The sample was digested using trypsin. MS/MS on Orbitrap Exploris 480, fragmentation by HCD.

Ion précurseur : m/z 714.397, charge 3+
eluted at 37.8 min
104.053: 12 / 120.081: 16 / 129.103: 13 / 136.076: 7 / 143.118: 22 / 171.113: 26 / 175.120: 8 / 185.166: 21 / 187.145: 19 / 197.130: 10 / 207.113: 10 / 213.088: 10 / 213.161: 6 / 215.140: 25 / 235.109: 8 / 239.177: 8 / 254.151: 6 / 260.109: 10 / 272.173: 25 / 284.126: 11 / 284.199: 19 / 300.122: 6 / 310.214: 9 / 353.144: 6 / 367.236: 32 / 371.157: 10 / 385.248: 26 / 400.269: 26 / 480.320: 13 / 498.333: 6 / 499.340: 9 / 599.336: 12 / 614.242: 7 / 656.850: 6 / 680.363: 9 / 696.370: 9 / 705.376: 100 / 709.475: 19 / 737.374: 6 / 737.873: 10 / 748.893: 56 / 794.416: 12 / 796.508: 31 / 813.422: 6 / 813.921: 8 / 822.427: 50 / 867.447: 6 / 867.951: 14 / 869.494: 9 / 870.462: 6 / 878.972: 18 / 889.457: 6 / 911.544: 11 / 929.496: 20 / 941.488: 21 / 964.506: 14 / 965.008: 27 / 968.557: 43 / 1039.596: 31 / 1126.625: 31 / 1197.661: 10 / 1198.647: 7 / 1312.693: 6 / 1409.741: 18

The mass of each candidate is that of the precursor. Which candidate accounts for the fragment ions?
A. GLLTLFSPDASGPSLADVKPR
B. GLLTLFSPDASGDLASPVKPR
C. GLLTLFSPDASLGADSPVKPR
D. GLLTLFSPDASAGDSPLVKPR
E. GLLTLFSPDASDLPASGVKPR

D (GLLTLFSPDASAGDSPLVKPR).

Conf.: 0.99
Fragment annotation:
705.376 → y(14) 2+
748.893 → y(15) 2+
822.427 → y(16) 2+
968.557 → y(9)
367.236 → b(4)-H2O
1039.596 → y(10)
1126.625 → y(11)
796.508 → y(7)
171.113 → b(2)
385.248 → b(4)
400.269 → y(3)
272.173 → y(2)
215.140 → internal-LT
143.118 → a(2)
185.166 → internal-LV-CO
929.496 → y(18) 2+
709.475 → y(6)
187.145 → internal-LT-CO
284.199 → b(3)
1409.741 → y(14)
878.972 → y(17) 2+
120.081 → imm F
480.320 → b(5)-H2O
599.336 → y(12) 2+
911.544 → y(8)
284.126 → internal-PDA
213.088 → internal-PD
371.157 → internal-SPDA
1197.661 → y(12)
207.113 → internal-FS-CO
197.130 → internal-LT-H2O
499.340 → y(4)
696.370 → y(14)-H2O 2+
310.214 → internal-PLV
175.120 → y(1)
813.921 → y(16)-NH3 2+
235.109 → internal-FS
813.422 → y(16)-H2O 2+
1312.693 → y(13)
300.122 → internal-SPD
213.161 → internal-LV
498.333 → b(5)
870.462 → y(17)-NH3 2+
656.850 → y(13) 2+